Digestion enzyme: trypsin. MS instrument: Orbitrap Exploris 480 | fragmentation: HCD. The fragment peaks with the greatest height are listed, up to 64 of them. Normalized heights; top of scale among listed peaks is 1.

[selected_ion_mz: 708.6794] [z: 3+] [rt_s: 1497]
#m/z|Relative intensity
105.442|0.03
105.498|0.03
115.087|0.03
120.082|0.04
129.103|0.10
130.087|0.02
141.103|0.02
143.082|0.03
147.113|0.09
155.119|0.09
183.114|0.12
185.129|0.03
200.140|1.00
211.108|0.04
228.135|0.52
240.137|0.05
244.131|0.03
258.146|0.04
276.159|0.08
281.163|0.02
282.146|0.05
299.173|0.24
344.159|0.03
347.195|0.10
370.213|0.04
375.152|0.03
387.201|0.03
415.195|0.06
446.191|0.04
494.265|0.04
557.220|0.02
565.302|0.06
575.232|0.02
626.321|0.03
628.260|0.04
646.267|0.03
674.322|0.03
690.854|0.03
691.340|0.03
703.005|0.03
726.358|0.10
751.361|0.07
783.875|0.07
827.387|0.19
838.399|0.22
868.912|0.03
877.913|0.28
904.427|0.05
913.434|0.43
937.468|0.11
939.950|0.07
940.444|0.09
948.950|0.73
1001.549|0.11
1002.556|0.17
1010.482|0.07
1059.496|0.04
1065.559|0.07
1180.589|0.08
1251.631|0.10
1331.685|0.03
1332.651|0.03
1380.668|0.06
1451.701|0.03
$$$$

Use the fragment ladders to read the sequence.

From precursor m/z 708.6794 and charge 3+, the neutral mass comes to 2123.016 Da.

y series | from C-terminus | start H2O + H+ (19.018):
y1 147.113: +128.095 = K
y2 276.159: +129.046 = E
y3 347.195: +71.036 = A
y4 494.265: +147.070 = F
y5 565.302: +71.037 = A
y7 751.361: +186.059 = a gap that could be A + D, or E + G
y8 838.399: +87.038 = S
y9 937.468: +99.069 = V
y10 1065.559: +128.091 = K
y11 1180.589: +115.030 = D
y12 1251.631: +71.042 = A
y13 1380.668: +129.037 = E
y14 1451.701: +71.033 = A
From the last y ion up to MH+: 672.32 = an unassigned stretch

b series, read from the N-terminus, starting from a proton (1.007):
b2 228.135: +227.128 = a gap that could be A + R, or L/I + N, or Q + V
b3 299.173: +71.038 = A
b4 370.213: +71.040 = A

Joining the ladders at b 370.213 and y 1451.701: 303.12 = a gap that could be M(+15.99) + R

From these steps alone: <227.128>AA<303.12>AEADKVS<186.059>AFAEK.

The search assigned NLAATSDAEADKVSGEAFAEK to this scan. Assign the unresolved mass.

227.128 Da is NL, whose residues add up to 227.127.
303.12 Da is TSD, whose residues add up to 303.107.
186.059 Da is GE, whose residues add up to 186.064.
Calculated mass 2123.002 Da; observed 2123.016 Da.

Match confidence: 0.99
Marked peaks:
mz,ion
115.087,internal-AA-CO
120.082,imm. F
129.103,y1-H2O
130.087,y1-NH3
143.082,internal-AA
147.113,y1
185.129,internal-LA
200.140,a2
211.108,b2-NH3
228.135,b2
244.131,internal-DK
258.146,y2-H2O
276.159,y2
281.163,b3-H2O
282.146,b3-NH3
299.173,b3
347.195,y3
370.213,b4
375.152,internal-ATSD
494.265,y4
565.302,y5
626.321,y12^2+
703.005,prec-NH3^3+
726.358,y14^2+
751.361,y7
783.875,y15^2+
827.387,y16^2+
838.399,y8
868.912,y17-H2O^2+
877.913,y17^2+
904.427,y18-H2O^2+
913.434,y18^2+
937.468,y9
939.950,y19-H2O^2+
940.444,y19-NH3^2+
948.950,y19^2+
1065.559,y10
1180.589,y11
1251.631,y12
1380.668,y13
1451.701,y14